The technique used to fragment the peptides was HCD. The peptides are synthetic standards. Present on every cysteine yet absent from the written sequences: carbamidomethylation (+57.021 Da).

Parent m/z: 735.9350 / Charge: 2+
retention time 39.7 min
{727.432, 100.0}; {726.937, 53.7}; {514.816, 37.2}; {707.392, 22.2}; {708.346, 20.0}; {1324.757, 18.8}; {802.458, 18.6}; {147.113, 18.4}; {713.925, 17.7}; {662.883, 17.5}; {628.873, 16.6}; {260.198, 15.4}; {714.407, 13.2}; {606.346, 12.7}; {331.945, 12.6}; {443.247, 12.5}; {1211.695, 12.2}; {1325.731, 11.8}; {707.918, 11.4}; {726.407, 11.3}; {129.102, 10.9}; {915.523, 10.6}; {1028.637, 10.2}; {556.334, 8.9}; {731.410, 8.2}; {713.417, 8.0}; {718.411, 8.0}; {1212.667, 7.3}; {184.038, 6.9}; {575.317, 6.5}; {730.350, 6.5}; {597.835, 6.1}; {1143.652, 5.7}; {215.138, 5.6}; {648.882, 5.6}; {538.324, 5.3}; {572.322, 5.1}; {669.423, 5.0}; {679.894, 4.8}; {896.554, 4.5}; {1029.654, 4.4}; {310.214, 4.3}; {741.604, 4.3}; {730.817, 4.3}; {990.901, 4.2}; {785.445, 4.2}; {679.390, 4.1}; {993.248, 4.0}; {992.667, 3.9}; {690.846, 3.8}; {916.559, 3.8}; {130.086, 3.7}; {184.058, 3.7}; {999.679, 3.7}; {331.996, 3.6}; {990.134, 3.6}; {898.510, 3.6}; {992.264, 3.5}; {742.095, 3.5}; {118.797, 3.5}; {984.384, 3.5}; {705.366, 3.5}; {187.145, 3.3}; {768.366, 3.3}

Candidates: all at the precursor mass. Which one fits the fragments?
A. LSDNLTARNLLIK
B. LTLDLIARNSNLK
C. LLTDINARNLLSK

B, peptide LTLDLIARNSNLK.

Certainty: almost certain, 99%
Peak annotations: 129.102: y1-H2O, 130.086: y1-NH3, 147.113: y1, 187.145: a2, 215.138: b2, 260.198: y2, 310.214: b3-H2O, 443.247: b4, 514.816: y9++, 538.324: b5-H2O, 556.334: b5, 572.322: y10++, 575.317: y5, 597.835: b11-NH3++, 606.346: b11++, 628.873: y11++, 662.883: b12++, 669.423: b6, 679.390: y12++, 679.894: y12++ iso1, 713.417: y6-H2O, 726.937: p-H2O++, 727.432: p-NH3++, 731.410: y6, 802.458: y7, 896.554: b8, 898.510: y8-NH3, 915.523: y8, 1028.637: y9, 1143.652: y10, 1211.695: b11, 1324.757: b12